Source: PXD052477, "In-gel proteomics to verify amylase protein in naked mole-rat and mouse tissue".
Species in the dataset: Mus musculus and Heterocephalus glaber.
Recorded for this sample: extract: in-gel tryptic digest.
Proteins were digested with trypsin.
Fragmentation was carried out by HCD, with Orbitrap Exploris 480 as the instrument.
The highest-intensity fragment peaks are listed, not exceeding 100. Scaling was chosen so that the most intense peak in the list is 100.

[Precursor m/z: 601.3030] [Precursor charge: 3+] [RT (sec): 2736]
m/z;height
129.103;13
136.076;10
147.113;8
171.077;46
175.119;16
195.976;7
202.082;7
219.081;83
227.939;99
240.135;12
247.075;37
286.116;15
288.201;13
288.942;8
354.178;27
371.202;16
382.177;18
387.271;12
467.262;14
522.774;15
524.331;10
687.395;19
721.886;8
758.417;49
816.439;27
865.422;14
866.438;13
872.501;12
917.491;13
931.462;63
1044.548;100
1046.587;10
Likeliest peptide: DMLGGNGILDEYHVIR
Probability correct: 99%
Mods: none; Chemical formula: C78H124N22O25S; Bond coverage: 9 of 15; Neutral mass: 1800.887 Da; Stretches of unproven order: D1-M2, L3-I8
Ion assignments: imm. Y (136.076), y1 (175.119), a2 (219.081), b2 (247.075), int GGNG (286.116), y2 (288.201), y3 (387.271), y8++ (522.774), y4 (524.331), y5 (687.395), y6 (816.439), y7 (931.462), y8 (1044.548)